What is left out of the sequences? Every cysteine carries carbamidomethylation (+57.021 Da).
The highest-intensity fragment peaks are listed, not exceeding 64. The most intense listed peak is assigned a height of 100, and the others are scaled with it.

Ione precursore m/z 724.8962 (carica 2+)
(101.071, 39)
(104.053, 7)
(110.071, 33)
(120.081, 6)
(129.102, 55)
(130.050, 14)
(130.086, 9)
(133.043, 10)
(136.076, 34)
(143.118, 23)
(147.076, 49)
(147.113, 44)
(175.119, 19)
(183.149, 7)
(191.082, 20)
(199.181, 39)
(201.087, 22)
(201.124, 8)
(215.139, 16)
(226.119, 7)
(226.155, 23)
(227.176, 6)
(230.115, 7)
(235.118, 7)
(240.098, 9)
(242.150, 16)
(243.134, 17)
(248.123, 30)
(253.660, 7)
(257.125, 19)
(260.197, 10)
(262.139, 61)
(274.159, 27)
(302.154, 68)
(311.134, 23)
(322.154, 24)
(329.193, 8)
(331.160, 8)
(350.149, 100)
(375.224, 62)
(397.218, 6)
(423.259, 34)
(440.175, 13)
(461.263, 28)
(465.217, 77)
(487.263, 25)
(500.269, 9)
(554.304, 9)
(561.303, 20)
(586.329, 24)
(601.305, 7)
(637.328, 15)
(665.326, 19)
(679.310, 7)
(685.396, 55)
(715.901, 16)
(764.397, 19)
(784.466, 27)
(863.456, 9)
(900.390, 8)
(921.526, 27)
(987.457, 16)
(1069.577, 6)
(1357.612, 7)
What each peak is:
m/z 175.119: y1 +R
m/z 329.193: y3 +PG
m/z 487.263: y5 +GT
m/z 586.329: y6 +V
m/z 685.396: y7 +V
m/z 784.466: y8 +V
m/z 921.526: y9 +H
m/z 461.263: y9(2+)
m/z 243.134: b2 +LE
m/z 665.326: b6
m/z 764.397: b7 +V
m/z 863.456: b8 +V
m/z 215.139: a2
m/z 637.328: a6
m/z 110.071: imm H
Peptide call: LEEGVHVVVGTPGR
P(correct): 99%
Mods: none | Precursor error: -0.3 ppm | Share of listed intensity explained: 23% | Bonds covered: 8 of 13 | Precursor neutral mass: 1447.778 Da | Residues whose order the peaks leave open: L1-E2, E3-V5, G10-T11, P12-G13

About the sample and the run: Taxonomy: Nematostella vectensis. Digestion protease: trypsin. Instrument: Q Exactive (fragmentation by HCD).